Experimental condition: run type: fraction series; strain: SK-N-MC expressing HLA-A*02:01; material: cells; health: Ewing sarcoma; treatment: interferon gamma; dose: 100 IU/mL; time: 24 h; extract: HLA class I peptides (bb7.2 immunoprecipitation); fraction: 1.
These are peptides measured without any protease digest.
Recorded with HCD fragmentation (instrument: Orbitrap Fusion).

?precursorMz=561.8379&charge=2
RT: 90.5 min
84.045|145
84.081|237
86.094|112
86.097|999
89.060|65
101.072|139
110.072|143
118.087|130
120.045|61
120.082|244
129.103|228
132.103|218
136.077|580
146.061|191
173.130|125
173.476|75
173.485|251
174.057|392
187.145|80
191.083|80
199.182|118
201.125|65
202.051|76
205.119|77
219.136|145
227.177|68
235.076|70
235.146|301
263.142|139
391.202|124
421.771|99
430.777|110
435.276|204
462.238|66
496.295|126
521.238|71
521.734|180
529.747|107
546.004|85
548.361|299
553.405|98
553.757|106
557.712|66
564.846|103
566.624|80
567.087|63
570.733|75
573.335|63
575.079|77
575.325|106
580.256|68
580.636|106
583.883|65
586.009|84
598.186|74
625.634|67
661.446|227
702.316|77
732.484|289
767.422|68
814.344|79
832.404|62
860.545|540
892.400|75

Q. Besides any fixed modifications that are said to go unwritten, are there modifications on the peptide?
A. No reportable modification.

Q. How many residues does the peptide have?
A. Its length is 9 residues.

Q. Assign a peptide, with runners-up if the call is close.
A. YVQALIFRL, probability 0.99

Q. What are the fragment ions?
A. {"immonium Q-NH3": 84.045, "immonium L/I": 86.097, "immonium Q": 101.072, "immonium F": 120.082, "y1+": 132.103, "immonium Y": 136.077, "internal LI-CO": 199.182, "internal LI": 227.177, "a2+": 235.146, "b2+": 263.142, "b3+": 391.202, "y7++": 430.777, "y3+": 435.276, "b4+": 462.238, "b8++": 496.295, "y4+": 548.361, "b5+": 575.325, "y5+": 661.446, "y6+": 732.484, "y7+": 860.545}

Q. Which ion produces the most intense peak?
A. The peak at m/z 86.097 is immonium L/I: the immonium ion of leucine or isoleucine.